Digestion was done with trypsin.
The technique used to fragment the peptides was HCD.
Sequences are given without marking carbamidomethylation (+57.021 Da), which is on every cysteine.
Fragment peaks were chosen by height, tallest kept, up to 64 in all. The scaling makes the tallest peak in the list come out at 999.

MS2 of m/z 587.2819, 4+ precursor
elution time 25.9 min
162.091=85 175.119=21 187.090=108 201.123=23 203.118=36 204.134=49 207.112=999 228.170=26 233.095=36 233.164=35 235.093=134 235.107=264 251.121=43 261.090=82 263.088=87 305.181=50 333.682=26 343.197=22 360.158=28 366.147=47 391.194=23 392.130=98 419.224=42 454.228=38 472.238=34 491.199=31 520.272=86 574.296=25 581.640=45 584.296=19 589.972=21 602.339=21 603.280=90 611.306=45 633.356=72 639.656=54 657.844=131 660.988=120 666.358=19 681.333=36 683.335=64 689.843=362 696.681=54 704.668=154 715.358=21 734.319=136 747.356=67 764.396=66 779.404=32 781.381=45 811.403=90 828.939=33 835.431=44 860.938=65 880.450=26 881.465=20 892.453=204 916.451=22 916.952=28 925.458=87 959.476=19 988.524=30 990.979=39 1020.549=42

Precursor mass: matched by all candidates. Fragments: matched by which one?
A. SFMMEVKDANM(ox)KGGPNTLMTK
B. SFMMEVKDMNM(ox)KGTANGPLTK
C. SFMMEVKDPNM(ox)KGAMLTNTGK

Best fit: C
Number of matched b and y ions: 11 for A, 11 for B and 21 for C.

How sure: 0.99
Peaks accounted for:
| m/z | ion |
|---|---|
| 204.13 | y2 |
| 207.11 | a2 |
| 228.17 | int VK |
| 233.10 | int ME-CO |
| 235.09 | int MM-CO |
| 235.11 | b2 |
| 261.09 | int ME |
| 263.09 | int MM |
| 305.18 | y3 |
| 343.20 | int VKD |
| 360.16 | int MEV |
| 366.15 | b3 |
| 392.13 | int MME |
| 419.22 | y4 |
| 472.24 | int EVKD |
| 491.20 | int MMEV |
| 520.27 | y5 |
| 574.30 | y16^3 |
| 584.30 | y11^2 |
| 633.36 | y6 |
| 657.84 | y13-CH4SO^2 |
| 660.99 | y18^3 |
| 681.33 | y13-NH3^2 |
| 689.84 | y13^2 |
| 704.67 | y19^3 |
| 715.36 | y14-CH4SO^2 |
| 747.36 | y14^2 |
| 764.40 | y7 |
| 779.40 | y15-CH4SO^2 |
| 811.40 | y15^2 |
| 828.94 | y16-CH4SO^2 |
| 835.43 | y8 |
| 860.94 | y16^2 |
| 892.45 | y9 |
| 916.45 | y17-H2O^2 |
| 916.95 | y17-NH3^2 |
| 925.46 | y17^2 |
| 990.98 | y18^2 |
| 1020.55 | y10 |